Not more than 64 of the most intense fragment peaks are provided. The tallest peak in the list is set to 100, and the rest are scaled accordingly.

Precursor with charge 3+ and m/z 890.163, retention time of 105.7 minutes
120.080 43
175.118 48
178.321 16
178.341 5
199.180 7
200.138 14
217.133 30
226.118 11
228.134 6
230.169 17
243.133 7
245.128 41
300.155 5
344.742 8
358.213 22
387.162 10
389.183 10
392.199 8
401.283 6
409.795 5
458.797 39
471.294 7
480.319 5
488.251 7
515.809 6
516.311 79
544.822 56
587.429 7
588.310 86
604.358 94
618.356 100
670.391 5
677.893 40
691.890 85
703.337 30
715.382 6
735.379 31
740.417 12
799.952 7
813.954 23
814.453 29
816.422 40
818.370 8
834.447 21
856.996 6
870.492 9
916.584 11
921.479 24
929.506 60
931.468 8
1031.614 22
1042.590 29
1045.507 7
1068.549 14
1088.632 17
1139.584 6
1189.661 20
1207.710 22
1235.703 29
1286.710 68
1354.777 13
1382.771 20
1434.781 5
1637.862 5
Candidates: {"[TMT6plex]-K[TMT6plex]TLDDGFFPFIILDAINDR": 0.99}
Modified residues: a TMT 6/10/11-plex tag on the N-terminus and a TMT 6/10/11-plex tag on K1; Chemical formula: C119[13C]8H196N26[15N]2O34; Calculated mass: 2667.4678 Da; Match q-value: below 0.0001; Organism: Homo sapiens; Precursor neutral mass: 2667.467 Da
Matched peaks: imm F (120.080), y1 (175.118), internal IN-28 (200.138), internal FP-28 (217.133), internal IN (228.134), whole tag (230.169), internal FP (245.128), internal LDA (300.155), b2(2+) (344.742), internal PFI (358.213), y3-17 (387.162), internal FFP (392.199), b3(2+) (401.283), b4(2+) (458.797), internal PFII (471.294), b5(2+) (516.311), b6(2+) (544.822), b1 (587.429), y5 (588.310), b7(2+) (618.356), b8(2+) (691.890), y6 (703.337), b9(2+) (740.417), b10(2+) (813.954), b10(2+)+i (814.453), y7 (816.422), b11(2+) (870.492), b4 (916.584), y8 (929.506), b5 (1031.614), y9 (1042.590), b6 (1088.632), y10 (1189.661), a7 (1207.710), b7 (1235.703), y11 (1286.710), a8 (1354.777), b8 (1382.771), y14 (1637.862)

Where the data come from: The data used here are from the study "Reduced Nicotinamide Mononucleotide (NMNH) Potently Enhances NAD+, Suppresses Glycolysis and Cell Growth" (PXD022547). This sample is of Homo sapiens origin. The protease here was trypsin. Fragmentation was carried out by HCD, with Orbitrap Fusion Lumos as the instrument.